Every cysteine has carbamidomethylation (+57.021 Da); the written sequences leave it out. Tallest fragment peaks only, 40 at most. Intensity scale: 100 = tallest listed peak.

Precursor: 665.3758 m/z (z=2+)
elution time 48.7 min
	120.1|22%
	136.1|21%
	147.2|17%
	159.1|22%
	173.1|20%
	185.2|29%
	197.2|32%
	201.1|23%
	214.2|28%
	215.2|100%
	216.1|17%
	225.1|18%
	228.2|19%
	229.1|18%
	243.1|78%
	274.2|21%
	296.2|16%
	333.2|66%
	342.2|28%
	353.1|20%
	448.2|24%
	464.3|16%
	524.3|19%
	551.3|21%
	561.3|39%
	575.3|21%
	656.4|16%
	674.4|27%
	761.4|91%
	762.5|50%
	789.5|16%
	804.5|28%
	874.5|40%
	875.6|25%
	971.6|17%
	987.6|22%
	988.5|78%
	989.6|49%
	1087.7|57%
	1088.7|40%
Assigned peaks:
* 147.2 = y1
* 333.2 = y2
* 448.2 = y3
* 561.3 = y4
* 674.4 = y5
* 761.4 = y6
* 874.5 = y7
* 988.5 = y8
* 1087.7 = y9
* 243.1 = b2
* 342.2 = b3
* 971.6 = y8-NH3
* 225.1 = b2-H2O
* 551.3 = b5-H2O
* 215.2 = a2
* 159.1 = imm. W
* 762.5 = y6 M+1
* 875.6 = y7 M+1
* 989.6 = y8 M+1
* 1088.7 = y9 M+1
Plausible peptides:
1. ELVNLSILDWK - 99%
Mods: none
Molecular formula: C62H100N14O18
Calculated monoisotopic mass: 1328.7340 Da
Precursor error: +2.3 ppm
Source protein: Uncharacterized protein (Nmar_0197, A9A1X2)
Organism: Nitrosopumilus maritimus
Order not shown by the fragments: E1-L2

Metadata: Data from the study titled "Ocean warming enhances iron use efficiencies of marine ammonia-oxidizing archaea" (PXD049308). Sample from Nitrosopumilus maritimus SCM1. Digestion enzyme: trypsin. The mass spectrometer used for acquisition was Orbitrap Fusion. Fragment tolerance: 0.5 m/z.